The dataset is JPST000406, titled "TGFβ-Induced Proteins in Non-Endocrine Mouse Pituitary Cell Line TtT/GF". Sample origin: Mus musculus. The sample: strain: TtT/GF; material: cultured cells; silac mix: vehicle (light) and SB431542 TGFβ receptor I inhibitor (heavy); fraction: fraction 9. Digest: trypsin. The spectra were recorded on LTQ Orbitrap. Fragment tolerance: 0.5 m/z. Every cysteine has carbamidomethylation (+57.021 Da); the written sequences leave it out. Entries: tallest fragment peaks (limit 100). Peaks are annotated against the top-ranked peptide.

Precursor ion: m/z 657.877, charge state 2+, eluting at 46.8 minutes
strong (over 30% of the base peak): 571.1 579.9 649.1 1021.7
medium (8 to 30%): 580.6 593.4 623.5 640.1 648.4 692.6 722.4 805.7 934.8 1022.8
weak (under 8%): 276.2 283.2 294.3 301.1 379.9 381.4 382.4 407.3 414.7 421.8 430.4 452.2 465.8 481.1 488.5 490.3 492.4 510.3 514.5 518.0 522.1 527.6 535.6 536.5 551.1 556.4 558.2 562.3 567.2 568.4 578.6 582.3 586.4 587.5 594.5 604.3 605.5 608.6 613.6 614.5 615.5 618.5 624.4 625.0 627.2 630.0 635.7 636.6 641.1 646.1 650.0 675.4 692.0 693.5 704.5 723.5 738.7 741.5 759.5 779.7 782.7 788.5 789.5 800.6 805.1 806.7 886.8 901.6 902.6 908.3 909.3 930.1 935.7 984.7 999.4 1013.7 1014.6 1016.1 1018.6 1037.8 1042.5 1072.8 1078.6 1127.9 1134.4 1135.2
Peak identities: y_2 at 294.3, y_3 at 407.3, y_5 at 623.5, b_6 at 692.6, b_9 at 1021.7, y_2-H2O at 276.2, parent-H2O++ at 649.1, y_5 iso1 at 624.4, b_6 iso1 at 693.5, b_9 iso1 at 1022.8
Peptide: SKHLLLESLM(+15.99)K (unlikely, 30%)
Precursor neutral mass: 1313.739 Da